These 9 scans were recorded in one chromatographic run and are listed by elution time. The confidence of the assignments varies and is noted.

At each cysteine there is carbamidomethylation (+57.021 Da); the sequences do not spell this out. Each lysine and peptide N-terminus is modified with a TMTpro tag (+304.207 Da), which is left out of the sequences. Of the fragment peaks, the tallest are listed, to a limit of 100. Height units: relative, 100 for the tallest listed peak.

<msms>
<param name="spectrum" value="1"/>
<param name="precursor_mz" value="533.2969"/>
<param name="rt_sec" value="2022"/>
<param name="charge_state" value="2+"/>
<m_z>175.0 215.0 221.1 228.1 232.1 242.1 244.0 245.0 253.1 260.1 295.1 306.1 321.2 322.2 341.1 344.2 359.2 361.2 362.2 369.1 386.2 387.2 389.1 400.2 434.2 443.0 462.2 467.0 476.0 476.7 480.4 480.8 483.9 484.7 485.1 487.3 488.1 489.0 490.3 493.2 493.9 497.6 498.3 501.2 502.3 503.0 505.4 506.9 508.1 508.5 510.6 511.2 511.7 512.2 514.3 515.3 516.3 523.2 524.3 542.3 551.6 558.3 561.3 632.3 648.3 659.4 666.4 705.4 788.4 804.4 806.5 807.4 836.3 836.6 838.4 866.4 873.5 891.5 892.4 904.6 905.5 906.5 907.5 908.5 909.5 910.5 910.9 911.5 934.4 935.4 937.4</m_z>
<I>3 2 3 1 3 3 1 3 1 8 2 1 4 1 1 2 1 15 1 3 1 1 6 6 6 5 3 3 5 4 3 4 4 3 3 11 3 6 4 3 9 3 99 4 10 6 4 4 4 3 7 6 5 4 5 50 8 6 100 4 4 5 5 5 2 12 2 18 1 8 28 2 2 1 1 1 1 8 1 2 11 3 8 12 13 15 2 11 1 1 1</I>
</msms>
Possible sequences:
  EAAEVSR (confidence 0.85)
Modified residues: only the fixed ones | Mass error: +0.5 ppm | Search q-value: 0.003 | Protein match: TetR-family transcriptional regulator (KY5_5501, A0A291QFN1) | Taxon: Streptomyces formicae | Residues whose order the peaks leave open: none
Peak labels: 524.3 = p-H2O²⁺ | 705.4 = b(4) | 361.2 = y(3) | 487.3 = b(2)-H2O | 891.5 = b(6) | 804.4 = b(5) | 434.2 = b(1) | 558.3 = b(3)-H2O | 632.3 = y(6) | 561.3 = y(5) | 490.3 = y(4) | 505.4 = b(2) | 175.0 = y(1) | 488.1 = b(2)-H2O iso1 | 892.4 = b(6) iso1 | 362.2 = y(3) iso1

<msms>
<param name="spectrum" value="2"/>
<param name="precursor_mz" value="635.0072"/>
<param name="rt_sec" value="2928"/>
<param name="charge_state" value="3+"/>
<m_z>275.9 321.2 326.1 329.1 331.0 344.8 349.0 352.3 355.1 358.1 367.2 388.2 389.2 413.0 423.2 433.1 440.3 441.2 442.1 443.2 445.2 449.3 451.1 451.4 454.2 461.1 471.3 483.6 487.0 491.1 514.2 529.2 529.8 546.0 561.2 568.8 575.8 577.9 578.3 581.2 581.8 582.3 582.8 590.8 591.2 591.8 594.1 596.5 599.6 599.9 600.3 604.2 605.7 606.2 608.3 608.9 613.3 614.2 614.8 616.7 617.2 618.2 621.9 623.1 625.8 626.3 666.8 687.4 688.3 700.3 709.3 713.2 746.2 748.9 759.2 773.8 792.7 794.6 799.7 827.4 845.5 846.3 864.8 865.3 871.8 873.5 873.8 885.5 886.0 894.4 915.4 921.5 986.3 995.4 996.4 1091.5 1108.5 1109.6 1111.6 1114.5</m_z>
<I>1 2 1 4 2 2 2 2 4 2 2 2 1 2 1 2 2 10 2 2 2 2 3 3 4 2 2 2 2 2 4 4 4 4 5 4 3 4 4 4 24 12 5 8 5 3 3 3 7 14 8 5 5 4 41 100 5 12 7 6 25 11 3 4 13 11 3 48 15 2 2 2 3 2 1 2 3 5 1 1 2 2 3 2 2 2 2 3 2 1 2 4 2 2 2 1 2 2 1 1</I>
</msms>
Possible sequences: unidentified

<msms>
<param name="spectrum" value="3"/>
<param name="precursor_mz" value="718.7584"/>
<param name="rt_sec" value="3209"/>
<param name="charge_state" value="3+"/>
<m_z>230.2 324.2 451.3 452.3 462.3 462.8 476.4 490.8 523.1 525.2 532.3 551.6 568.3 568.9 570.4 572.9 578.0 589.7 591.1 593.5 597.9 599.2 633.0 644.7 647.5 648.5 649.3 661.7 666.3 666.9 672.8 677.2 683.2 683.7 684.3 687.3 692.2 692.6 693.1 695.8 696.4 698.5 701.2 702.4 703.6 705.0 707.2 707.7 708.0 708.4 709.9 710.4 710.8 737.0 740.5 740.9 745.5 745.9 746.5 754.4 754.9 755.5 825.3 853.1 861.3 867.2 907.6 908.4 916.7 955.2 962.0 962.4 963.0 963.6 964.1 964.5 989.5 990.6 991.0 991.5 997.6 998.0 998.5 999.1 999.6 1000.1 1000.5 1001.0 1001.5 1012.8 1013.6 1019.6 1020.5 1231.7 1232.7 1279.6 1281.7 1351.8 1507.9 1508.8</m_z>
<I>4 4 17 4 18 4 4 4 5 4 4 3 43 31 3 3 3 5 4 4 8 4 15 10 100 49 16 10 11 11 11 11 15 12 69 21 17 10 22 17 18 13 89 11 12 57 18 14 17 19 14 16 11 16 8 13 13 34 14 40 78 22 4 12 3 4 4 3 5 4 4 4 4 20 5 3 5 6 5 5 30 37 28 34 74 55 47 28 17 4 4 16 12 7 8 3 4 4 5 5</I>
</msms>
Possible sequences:
  GKEPDEGSVPVK (confidence 0.80)
Peak labels: 647.5 = y(3) | 705.0 = b(8)²⁺ | 648.5 = y(3) iso1 | 754.4 = b(9)²⁺ | 462.3 = b(3)²⁺ | 451.3 = y(1) | 1019.6 = y(7) | 633.0 = b(6)²⁺ | 746.5 = y(4) | 745.5 = b(9)-H2O²⁺ | 661.7 = b(7)²⁺ | 1231.7 = y(9) | 1508.8 = b(9) iso1 | 1507.9 = b(9) | 452.3 = y(1) iso1 | 532.3 = y(2)-H2O

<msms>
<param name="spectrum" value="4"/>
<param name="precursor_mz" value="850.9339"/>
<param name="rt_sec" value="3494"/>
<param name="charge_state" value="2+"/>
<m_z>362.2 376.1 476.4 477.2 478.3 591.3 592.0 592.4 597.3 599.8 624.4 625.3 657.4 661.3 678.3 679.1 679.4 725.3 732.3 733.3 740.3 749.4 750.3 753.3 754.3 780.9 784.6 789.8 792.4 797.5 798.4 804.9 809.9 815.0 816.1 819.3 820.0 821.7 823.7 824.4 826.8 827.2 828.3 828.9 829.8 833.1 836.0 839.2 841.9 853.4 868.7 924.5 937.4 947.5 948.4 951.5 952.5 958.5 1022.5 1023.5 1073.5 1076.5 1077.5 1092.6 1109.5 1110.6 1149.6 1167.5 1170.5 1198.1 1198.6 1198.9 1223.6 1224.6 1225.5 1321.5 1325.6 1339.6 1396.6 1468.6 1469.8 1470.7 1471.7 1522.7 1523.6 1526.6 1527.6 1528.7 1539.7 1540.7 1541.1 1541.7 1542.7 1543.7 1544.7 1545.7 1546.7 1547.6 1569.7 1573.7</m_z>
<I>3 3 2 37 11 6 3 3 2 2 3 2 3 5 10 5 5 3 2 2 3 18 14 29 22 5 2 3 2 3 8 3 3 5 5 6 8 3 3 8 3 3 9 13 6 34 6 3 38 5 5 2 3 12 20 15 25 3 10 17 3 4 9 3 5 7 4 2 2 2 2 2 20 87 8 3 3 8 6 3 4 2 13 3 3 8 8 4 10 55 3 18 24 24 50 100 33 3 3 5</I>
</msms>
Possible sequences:
  GDFEVVASGGTSGGR picked at isotope +1 (confidence 0.90)
Modified residues: only the fixed ones | Residues whose order the peaks leave open: D2-F3, G9-T11, S12-G13, G14-R15
Peak labels: 477.2 = y(5) or b(2) | 753.3 = b(4) | 1223.6 = y(13) or b(10) | 749.4 = y(9) | 951.5 = b(6) | 947.5 = y(11) | 1022.5 = b(7) | 678.3 = y(8) | 824.4 = a(5) | 591.3 = y(7) | 1109.5 = b(8) | 679.1 = y(8) iso1 | 1076.5 = y(12) | 1468.6 = b(13) | 624.4 = b(3) | 376.1 = y(4) | 362.2 = b(1) | 725.3 = a(4) | 732.3 = y(9)-NH3

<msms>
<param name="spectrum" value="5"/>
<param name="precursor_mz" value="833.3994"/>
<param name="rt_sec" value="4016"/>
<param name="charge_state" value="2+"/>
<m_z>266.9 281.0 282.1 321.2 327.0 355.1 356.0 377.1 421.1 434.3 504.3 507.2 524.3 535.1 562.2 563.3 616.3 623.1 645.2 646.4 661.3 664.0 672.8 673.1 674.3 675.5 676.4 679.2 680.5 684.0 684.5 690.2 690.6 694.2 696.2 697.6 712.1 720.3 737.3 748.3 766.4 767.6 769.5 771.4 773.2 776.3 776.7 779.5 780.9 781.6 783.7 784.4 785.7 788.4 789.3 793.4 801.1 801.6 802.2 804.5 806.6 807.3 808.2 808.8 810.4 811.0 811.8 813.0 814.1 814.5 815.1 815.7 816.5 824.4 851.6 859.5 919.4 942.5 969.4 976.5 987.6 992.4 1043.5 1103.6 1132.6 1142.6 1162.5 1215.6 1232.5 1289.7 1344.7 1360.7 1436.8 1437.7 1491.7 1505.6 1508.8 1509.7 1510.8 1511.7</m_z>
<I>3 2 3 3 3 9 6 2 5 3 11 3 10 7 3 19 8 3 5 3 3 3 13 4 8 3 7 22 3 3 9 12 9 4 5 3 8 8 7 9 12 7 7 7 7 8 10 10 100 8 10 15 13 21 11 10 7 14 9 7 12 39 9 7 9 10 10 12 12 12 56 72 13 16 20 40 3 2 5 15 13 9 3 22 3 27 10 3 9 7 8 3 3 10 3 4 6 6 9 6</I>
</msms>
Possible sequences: not identified

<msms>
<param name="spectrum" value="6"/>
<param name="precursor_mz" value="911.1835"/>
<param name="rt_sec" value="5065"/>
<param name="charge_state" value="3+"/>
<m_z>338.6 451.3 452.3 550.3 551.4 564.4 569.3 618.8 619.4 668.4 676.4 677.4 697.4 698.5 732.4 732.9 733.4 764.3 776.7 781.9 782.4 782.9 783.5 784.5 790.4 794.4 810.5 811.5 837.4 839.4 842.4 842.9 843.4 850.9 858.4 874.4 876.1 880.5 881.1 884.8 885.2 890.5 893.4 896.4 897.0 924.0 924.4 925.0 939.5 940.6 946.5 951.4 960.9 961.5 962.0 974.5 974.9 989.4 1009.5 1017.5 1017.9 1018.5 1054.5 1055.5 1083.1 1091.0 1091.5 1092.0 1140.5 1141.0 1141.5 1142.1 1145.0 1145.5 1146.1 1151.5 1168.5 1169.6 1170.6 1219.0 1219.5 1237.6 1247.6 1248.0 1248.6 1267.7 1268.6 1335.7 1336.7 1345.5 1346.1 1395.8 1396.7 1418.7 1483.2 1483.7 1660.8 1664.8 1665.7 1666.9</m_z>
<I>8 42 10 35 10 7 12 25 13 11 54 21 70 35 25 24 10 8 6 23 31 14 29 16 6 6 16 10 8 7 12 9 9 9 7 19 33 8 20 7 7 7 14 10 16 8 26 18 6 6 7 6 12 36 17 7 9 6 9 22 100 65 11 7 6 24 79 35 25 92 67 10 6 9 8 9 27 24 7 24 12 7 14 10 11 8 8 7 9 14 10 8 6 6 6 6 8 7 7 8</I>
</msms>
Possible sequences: no reliable match

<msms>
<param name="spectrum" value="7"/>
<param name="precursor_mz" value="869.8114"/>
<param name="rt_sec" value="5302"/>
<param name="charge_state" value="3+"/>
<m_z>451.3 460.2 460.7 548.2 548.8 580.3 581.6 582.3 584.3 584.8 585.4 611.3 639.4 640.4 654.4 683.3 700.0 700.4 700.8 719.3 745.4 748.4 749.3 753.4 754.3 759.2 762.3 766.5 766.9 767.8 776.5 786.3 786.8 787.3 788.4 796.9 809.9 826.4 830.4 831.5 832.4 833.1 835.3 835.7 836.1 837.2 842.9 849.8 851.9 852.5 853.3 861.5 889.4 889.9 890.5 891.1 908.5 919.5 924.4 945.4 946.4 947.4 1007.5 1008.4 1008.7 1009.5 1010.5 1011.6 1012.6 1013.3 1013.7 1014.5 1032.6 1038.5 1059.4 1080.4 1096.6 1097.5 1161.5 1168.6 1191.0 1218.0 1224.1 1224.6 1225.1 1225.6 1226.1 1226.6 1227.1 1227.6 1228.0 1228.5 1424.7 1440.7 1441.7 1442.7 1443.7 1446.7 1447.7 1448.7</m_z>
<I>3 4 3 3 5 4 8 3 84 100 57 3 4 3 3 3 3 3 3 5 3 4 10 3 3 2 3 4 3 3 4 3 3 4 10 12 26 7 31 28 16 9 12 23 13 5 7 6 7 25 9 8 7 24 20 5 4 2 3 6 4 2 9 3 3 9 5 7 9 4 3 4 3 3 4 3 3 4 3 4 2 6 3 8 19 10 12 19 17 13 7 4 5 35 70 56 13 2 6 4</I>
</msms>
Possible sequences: unknown

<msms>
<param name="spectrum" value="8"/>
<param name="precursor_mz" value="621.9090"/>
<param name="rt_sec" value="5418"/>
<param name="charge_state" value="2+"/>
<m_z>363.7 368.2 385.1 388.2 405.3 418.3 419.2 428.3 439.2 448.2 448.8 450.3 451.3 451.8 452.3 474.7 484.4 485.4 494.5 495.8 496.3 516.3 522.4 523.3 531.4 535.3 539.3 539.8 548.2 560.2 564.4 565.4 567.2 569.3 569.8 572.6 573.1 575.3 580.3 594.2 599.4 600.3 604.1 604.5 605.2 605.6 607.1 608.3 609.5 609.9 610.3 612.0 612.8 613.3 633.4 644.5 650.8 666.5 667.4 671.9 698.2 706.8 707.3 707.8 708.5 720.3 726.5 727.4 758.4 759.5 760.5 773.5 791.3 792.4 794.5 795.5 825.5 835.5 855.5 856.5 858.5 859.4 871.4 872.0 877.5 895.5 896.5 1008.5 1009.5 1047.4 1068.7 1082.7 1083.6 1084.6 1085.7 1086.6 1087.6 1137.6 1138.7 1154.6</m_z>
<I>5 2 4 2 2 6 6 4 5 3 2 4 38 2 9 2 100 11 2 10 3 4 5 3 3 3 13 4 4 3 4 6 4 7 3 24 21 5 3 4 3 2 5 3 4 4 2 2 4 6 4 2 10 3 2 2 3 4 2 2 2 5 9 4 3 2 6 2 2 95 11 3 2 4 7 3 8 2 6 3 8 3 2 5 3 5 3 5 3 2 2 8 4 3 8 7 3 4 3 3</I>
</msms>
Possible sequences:
  LVELPLVR (confidence 0.30)
  LLLDVPIR (confidence 0.20)
The evidence is split between these peptides.
Peak labels, assuming the first: 484.4 = y(4) | 759.5 = b(4) | 485.4 = y(4) iso1 | 760.5 = b(4) iso1 | 612.8 = p-H2O²⁺ | 825.5 = y(7) | 726.5 = y(6) | 418.3 = b(1) | 727.4 = y(6) iso1 | 1068.7 = b(7)

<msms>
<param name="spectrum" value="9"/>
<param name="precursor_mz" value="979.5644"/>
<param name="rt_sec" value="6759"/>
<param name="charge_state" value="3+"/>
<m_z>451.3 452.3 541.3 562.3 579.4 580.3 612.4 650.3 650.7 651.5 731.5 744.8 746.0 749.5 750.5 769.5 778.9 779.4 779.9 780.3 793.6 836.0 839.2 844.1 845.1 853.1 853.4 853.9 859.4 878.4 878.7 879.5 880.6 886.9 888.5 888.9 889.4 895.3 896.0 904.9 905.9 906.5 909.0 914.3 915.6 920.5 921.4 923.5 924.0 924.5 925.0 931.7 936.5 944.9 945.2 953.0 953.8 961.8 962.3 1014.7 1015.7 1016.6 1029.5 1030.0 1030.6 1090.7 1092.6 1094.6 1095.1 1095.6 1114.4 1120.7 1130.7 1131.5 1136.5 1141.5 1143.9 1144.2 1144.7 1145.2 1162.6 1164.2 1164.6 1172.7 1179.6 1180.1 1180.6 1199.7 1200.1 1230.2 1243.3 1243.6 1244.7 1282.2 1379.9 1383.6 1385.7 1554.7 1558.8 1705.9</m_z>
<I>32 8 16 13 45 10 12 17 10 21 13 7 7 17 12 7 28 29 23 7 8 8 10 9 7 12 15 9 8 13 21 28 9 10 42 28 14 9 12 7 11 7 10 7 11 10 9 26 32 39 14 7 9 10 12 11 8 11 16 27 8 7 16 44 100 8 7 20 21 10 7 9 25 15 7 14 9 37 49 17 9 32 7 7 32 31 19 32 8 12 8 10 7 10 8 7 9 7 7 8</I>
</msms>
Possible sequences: no peptide assigned

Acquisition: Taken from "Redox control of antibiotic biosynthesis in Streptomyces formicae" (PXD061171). The analysed material came from Streptomyces formicae. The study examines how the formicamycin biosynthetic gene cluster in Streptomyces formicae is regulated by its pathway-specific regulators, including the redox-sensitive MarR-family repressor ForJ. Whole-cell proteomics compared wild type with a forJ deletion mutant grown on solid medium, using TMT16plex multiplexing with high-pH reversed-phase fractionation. Sample details: material: whole-cell biomass; medium: SFM agar; time: 5 days growth. Proteolysis: trypsin. Acquired on Orbitrap Eclipse with CID. Expect fragment mass errors of up to 0.5 m/z.